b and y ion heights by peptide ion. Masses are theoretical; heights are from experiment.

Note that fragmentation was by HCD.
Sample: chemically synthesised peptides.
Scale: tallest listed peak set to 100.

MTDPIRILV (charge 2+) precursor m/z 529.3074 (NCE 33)
118.086=4 = y1
231.170=3 = y2
233.095=12 = b2
348.122=4 = b3
355.750=14 = y6++
357.684=4 = b6++
414.226=1 = b7++
500.355=4 = y4
613.440=5 = y5
710.492=100 = y6
714.360=7 = b6
825.519=40 = y7
827.444=8 = b7
926.567=26 = y8
940.528=3 = b8

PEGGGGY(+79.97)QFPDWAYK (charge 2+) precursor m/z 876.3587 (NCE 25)
147.113=28 = y1
227.103=32 = b2
284.124=20 = b3
310.176=49 = y2
341.146=10 = b4
381.213=39 = y3
567.293=48 = y4
698.218=13 = b7
763.311=28 = y13++
779.372=100 = y6
826.277=24 = b8
926.441=43 = y7
973.345=37 = b9
1054.499=23 = y8
1185.425=38 = b11
1354.550=11 = y10
1371.504=19 = b12
1411.572=10 = y11
1468.593=9 = y12
1525.615=33 = y13
1605.605=9 = b14

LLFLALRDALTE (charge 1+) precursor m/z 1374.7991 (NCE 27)
558.365=37 = b5
671.449=23 = b6
827.550=47 = b7
942.577=100 = b8
1013.614=22 = b9
1126.698=21 = b10
1227.746=68 = b11

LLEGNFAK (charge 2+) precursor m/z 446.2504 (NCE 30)
147.113=7 = y1
218.150=8 = y2
227.175=19 = b2
365.218=7 = y3
389.708=3 = y7++
479.261=3 = y4
536.283=26 = y5
665.325=100 = y6
778.409=39 = y7

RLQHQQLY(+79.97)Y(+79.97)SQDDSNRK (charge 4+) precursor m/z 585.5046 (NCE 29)
147.113=16 = y1
252.648=85 = y4++
268.159=15 = b4++
310.162=81 = y5++
332.188=50 = b5++
367.675=40 = y6++
396.217=57 = b6++
398.251=12 = b3
452.759=41 = b7++
493.206=19 = b10+++
504.289=47 = y4
535.310=88 = b4
574.274=100 = b8++
619.316=59 = y5
695.789=53 = b9++
718.250=19 = y10++
734.343=64 = y6
739.305=16 = b10++
774.792=21 = y11++
803.334=13 = b11++
860.848=15 = b12++
918.361=15 = b13++

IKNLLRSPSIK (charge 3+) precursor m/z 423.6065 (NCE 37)
147.113=100 = y1
242.186=9 = b2
260.197=29 = y2
347.229=4 = y3
356.229=8 = b3
400.753=4 = y7++
444.282=8 = y4
457.295=5 = y8++
505.311=2 = b9++
514.317=33 = y9++
531.314=7 = y5
578.364=30 = y10++
687.415=15 = y6
800.499=26 = y7
825.531=2 = b7
913.583=20 = y8
1009.615=14 = b9
1027.626=30 = y9

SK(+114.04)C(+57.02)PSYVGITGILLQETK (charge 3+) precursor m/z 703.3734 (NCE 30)
147.113=11 = y1
248.160=11 = y2
330.177=14 = b2
337.650=4 = b5++
366.219=2 = y6++
377.203=9 = y3
419.182=5 = b6++
468.716=4 = b7++
490.208=26 = b3
497.227=14 = b8++
501.795=7 = y9++
505.262=27 = y4
553.769=8 = b9++
604.292=13 = b10++
618.346=67 = y5
632.803=5 = b11++
674.293=10 = b5
689.345=3 = b12++
731.430=82 = y6
837.356=43 = b6
844.514=28 = y7
901.535=100 = y8
936.424=21 = b7
993.446=74 = b8
1002.583=92 = y9
1106.530=15 = b9
1115.667=7 = y10
1172.688=37 = y11
1264.599=9 = b11

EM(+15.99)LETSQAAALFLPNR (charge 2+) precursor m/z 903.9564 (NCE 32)
175.119=20 = y1
277.085=44 = b2
289.162=2 = y2
386.215=100 = y3
390.169=20 = b3
499.299=51 = y4
519.212=7 = b4
620.260=3 = b5
646.367=41 = y5
759.451=29 = y6
830.488=38 = y7
835.350=1 = b7
901.525=47 = y8
906.387=2 = b8
972.562=48 = y9
977.424=2 = b9
1048.462=1 = b10
1100.621=27 = y10
1187.653=43 = y11
1288.701=51 = y12
1417.743=21 = y13
1530.828=15 = y14

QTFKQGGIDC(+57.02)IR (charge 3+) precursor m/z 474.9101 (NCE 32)
175.119=12 = y1
282.134=4 = y4++
288.203=10 = y2
448.234=36 = y3
505.277=4 = b4
523.774=11 = y9++
563.261=100 = y4
597.308=5 = y10++
676.345=14 = y5
733.366=13 = y6
790.388=34 = y7
918.446=16 = y8

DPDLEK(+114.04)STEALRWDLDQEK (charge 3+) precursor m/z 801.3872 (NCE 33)
147.113=31 = y1
213.087=59 = b2
276.155=12 = y2
328.114=100 = b3
404.214=20 = y3
441.198=24 = b4
519.241=16 = y4
570.241=10 = b5
632.325=40 = y5
637.330=13 = y10++
701.852=8 = y11++
752.376=18 = y12++
795.892=67 = y13++
828.405=9 = b13++
916.961=48 = y14++
933.431=13 = y7
942.460=17 = b15++
981.482=48 = y15++
1038.024=27 = y16++
1089.532=8 = y8
1095.537=28 = y17++
1273.654=9 = y10

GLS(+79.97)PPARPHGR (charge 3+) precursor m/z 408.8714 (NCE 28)
171.113=9 = b2
175.119=8 = y1
338.111=9 = b3
347.199=7 = y6++
395.725=100 = y7++
444.252=99 = y8++
466.252=5 = y4
527.751=7 = y9++

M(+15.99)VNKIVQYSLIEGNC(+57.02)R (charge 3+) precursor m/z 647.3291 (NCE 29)
175.119=18 = y1
247.111=5 = b2
335.150=2 = y2
361.154=5 = b3
374.674=6 = y6++
415.234=16 = b7++
449.193=3 = y3
489.249=5 = b4
496.765=9 = b8++
506.214=65 = y4
540.281=19 = b9++
602.333=11 = b5
635.257=100 = y5
701.401=16 = b6
746.397=3 = b13++
748.341=74 = y6
829.460=29 = b7
847.438=22 = y14++
861.425=31 = y7
883.434=3 = b15++
948.457=21 = y8
992.523=5 = b8
1079.555=11 = b9
1111.520=15 = y9
1192.639=9 = b10
1338.647=3 = y11

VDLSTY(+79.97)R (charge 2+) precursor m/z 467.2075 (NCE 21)
175.119=2 = y1
215.103=59 = b2
328.187=18 = b3
360.160=35 = y5++
415.219=6 = b4
417.673=3 = y6++
418.149=7 = y2
519.196=34 = y3
606.228=100 = y4
719.312=98 = y5
834.339=53 = y6

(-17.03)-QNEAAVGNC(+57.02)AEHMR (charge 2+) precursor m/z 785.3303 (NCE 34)
175.119=11 = y1
226.082=13 = b2
306.159=8 = y2
355.125=60 = b3
426.162=94 = b4
443.218=19 = y3
459.189=1 = y7++
487.700=5 = y8++
497.199=29 = b5
537.234=7 = y9++
572.261=7 = y4
572.753=4 = y10++
596.267=3 = b6
643.298=11 = y5
803.329=11 = y6
917.372=12 = y7
974.393=100 = y8
1073.462=37 = y9
1144.499=19 = y10
1215.536=4 = y11